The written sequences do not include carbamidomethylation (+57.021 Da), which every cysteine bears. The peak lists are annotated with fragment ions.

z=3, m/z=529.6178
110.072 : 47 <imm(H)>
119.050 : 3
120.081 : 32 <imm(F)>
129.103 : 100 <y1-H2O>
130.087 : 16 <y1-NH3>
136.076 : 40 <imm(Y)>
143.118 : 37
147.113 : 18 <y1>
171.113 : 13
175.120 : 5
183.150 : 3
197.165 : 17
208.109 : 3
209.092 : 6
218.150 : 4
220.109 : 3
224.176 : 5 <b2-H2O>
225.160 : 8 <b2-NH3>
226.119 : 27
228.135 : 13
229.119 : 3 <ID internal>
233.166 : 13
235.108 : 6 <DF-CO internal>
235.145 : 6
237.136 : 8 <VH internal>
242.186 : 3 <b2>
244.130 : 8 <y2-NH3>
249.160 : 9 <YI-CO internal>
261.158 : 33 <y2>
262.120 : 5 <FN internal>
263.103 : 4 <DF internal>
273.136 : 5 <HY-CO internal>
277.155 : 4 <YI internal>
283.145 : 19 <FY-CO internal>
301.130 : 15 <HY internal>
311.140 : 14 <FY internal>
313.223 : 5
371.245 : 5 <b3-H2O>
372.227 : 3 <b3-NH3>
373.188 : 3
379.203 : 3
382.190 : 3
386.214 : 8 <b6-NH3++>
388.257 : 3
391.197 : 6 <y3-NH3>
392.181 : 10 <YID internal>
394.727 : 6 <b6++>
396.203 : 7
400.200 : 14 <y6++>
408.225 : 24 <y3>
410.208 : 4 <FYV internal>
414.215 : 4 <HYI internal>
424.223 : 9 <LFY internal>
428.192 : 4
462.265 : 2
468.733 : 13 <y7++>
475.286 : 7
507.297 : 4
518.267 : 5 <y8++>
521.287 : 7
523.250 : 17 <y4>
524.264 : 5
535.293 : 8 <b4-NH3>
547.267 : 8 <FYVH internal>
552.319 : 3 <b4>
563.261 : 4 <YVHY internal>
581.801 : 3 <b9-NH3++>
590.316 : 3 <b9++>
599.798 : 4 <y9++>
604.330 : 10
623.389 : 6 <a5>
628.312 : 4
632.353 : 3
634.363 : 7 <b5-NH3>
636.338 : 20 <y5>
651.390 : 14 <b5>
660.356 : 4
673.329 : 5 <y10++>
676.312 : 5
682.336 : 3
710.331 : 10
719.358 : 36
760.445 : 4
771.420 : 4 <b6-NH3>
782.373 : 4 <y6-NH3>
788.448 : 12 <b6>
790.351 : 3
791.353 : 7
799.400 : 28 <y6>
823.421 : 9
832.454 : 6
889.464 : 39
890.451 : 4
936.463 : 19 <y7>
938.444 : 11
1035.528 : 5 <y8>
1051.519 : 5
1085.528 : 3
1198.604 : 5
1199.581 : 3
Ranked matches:
1) KLFYVHYIDFNK (confidence 99%)
Mods: none | Chemical formula: C79H111N17O18 | Mass error: +1.4 ppm | Taxon: Homo sapiens | Precursor neutral mass: 1585.832 Da

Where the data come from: Organism(s): Homo sapiens. Digested with trypsin. Precursor fragmentation: HCD.